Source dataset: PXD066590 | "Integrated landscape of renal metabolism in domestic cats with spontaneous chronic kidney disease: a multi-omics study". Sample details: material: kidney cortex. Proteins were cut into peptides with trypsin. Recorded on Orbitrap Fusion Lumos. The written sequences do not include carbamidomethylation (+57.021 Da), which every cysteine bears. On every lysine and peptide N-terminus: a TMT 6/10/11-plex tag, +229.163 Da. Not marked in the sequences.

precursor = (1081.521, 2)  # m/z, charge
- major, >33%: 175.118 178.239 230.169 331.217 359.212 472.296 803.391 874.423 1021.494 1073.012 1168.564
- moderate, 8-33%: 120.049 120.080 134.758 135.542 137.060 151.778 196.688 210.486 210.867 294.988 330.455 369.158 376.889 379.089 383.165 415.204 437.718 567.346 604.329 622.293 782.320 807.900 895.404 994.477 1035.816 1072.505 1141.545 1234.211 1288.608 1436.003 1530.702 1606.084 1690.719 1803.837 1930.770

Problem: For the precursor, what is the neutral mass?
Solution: 2161.027 Da, found by subtracting 1.00728 from the m/z and multiplying the difference by 2.

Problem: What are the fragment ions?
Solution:
- y1, 175.118
- y5, 622.293
- y6, 782.320
- y7, 895.404
- y8, 994.477
- y9, 1141.545
- y10, 1288.608
- y13, 1530.702
- y15, 1803.837
- b1, 359.212
- b2, 472.296
- b5, 803.391
- b6, 874.423
- b7, 1021.494
- b8, 1168.564
- a1, 331.217
- a3, 604.329
- p-H2O++, 1072.505
- p-NH3++, 1073.012
- imm F, 120.080
- intact tag, 230.169

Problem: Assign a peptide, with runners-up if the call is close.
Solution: ELCGNAFFVLCGFNER (99%)